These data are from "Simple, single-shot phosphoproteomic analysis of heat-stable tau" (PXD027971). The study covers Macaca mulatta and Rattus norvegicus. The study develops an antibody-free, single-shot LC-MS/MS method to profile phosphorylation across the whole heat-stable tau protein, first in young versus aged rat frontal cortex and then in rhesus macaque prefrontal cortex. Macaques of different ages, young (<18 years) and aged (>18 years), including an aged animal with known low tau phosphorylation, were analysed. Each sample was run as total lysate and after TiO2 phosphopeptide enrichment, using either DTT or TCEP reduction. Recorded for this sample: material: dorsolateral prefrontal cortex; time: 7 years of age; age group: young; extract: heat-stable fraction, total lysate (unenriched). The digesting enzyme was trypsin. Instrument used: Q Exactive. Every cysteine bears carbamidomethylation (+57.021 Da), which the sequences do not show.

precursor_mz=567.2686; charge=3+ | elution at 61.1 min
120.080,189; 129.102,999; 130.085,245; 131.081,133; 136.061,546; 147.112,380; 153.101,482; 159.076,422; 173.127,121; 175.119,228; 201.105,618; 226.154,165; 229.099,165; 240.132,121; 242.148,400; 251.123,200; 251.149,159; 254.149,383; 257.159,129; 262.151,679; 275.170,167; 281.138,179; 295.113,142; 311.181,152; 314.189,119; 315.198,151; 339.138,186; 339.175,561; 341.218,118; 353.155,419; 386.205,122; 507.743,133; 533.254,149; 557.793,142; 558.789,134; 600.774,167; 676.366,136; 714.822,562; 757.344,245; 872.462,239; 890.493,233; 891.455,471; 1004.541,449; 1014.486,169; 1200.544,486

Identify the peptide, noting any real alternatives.
ASLPMGEGSISHEEQK 99%

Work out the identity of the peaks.
147.112 (y1), 275.170 (y2), 533.254 (y4), 757.344 (y6), 1014.486 (y9), 507.743 (y9++), 1200.544 (y11), 600.774 (y11++), 714.822 (y13++), 159.076 (b2), 129.102 (y1-H2O), 130.085 (y1-NH3), 257.159 (y2-H2O), 386.205 (y3-H2O), 254.149 (b3-H2O), 131.081 (a2)

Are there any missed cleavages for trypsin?
No.